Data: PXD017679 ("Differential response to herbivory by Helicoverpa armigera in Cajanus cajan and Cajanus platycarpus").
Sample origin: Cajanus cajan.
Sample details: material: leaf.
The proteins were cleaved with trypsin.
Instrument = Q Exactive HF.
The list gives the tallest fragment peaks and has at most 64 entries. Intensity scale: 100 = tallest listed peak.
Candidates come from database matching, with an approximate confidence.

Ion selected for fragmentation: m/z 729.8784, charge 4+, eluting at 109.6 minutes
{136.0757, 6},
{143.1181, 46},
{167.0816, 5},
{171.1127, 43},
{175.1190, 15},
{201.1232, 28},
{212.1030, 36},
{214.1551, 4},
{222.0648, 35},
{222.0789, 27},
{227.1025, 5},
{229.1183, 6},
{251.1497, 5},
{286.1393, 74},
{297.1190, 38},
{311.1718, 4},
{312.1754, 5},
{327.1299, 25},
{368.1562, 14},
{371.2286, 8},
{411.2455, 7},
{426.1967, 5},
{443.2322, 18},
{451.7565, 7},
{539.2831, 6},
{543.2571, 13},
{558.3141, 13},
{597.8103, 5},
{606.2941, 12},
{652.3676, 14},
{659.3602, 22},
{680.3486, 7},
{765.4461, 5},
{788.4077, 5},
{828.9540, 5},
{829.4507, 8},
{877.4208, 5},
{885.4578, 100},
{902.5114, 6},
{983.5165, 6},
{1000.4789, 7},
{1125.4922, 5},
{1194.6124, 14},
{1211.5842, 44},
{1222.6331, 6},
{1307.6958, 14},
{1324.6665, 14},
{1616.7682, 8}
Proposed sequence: GLDIPNVDLIIHYELPNDPETFVHR
Confidence: 99%
PTMs: none | Monoisotopic mass: 2915.4818 Da | Precursor mass error: +0.9 ppm | Cleavages seen: 14 of 24 | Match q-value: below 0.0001 | From protein: RNA helicase (KK1_010968, A0A151TX92) | Location: 416-440 | Organism: Cajanus cajan | Precursor neutral mass: 2915.484 Da | Stretches of unproven order: G1-L2, I4-I11, Y13-E14, P16-N17
Assigned peaks: imm Y 136.0757 | a2 143.1181 | b2 171.1127 | y1 175.1190 | int. LD-CO 201.1232 | int. PN 212.1030 | int. PE 227.1025 | int. LD 229.1183 | int. IH 251.1497 | b3 286.1393 | int. PNV 311.1718 | y2 312.1754 | int. PND 327.1299 | y3 411.2455 | int. PNVD 426.1967 | y7(2+) 443.2322 | int. PNVDL 539.2831 | int. IHYE 543.2571 | y4 558.3141 | y10(2+) 606.2941 | int. PNVDLI 652.3676 | y5 659.3602 | y6 788.4077 | y14(2+) 877.4208 | y7 885.4578 | y8 1000.4789 | y10 1211.5842 | y11 1324.6665 | y13 1616.7682